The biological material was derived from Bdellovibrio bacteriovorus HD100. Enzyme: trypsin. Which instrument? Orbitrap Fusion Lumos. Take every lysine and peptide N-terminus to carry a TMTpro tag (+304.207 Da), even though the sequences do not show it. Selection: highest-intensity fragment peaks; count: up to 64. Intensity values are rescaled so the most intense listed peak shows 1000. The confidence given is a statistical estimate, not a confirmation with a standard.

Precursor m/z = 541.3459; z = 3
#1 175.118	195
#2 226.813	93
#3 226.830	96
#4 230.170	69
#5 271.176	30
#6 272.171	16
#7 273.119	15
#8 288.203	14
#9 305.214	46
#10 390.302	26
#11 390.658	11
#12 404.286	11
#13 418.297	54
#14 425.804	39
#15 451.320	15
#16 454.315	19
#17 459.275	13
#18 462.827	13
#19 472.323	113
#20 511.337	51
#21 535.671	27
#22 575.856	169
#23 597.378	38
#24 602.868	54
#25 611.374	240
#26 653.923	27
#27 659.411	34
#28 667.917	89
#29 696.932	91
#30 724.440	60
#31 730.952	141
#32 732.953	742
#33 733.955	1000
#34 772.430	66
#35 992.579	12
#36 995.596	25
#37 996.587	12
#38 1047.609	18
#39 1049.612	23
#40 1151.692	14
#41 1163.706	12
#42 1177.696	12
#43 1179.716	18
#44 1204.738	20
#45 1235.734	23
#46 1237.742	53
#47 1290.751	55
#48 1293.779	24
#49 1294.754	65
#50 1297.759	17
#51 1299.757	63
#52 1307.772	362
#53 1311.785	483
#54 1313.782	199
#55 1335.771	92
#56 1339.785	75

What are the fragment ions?
- 175.12: y1+ +R
- 288.20: y2+ +L
- 472.32: y4+ +AI
- 772.43: y7+ +GNE
- 1204.74: y8+ +K
- 602.87: y8++
- 418.30: b1+ +I
- 425.80: b2++ +K
- 454.32: b3++ +G
- 511.34: b4++ +N
- 575.86: b5++ +E
- 611.37: b6++ +A
- 667.92: b7++ +I
- 271.18: y2-NH3+
- 390.30: a1+
- 535.67: prec-NH3+++
- 305.21: cleaved tag

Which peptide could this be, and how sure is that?
  IKGNEAILR - 99%